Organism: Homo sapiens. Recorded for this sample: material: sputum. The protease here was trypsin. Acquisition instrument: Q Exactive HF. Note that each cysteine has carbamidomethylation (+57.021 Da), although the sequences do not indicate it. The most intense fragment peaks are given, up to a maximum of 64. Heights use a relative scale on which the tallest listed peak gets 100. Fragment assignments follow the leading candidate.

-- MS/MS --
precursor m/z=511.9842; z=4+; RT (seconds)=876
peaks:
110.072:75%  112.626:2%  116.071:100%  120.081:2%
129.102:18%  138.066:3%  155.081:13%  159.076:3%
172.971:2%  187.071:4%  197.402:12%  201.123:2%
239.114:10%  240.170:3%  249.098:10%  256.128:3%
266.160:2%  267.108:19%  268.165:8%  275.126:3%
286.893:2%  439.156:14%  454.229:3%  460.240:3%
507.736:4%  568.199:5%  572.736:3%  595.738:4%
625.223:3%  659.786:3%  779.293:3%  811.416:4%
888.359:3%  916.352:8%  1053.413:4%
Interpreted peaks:
- y1 +P, 116.071
- b2 +HE, 267.108
- b4 +GD, 439.156
- b5 +E, 568.199
- b6 +G, 625.223
- b8 +PG, 779.293
- b9 +H, 916.352
- b10 +H, 1053.413
- b11²⁺ +H, 595.738
- b12²⁺ +K, 659.786
- y3-H2O, 256.128
- b2-H2O, 249.098
- a2, 239.114
- a9, 888.359
- internal-GP, 155.081
- internal-GT, 159.076
- internal-EG, 187.071
- internal-HK, 266.160
- internal-PGL, 268.165
- internal-HH, 275.126
- internal-PGLGE, 454.229
- imm(H), 110.072
Interpretation: HEGDEGPGHHHKPGLGEGTP (confident, 99%)
Formula: C86H125N29O30
Bonds covered: 10 of 19
Protein: Protein S100-A9 (S100A9, P06702)
Protein positions: 95-114
Organism: Homo sapiens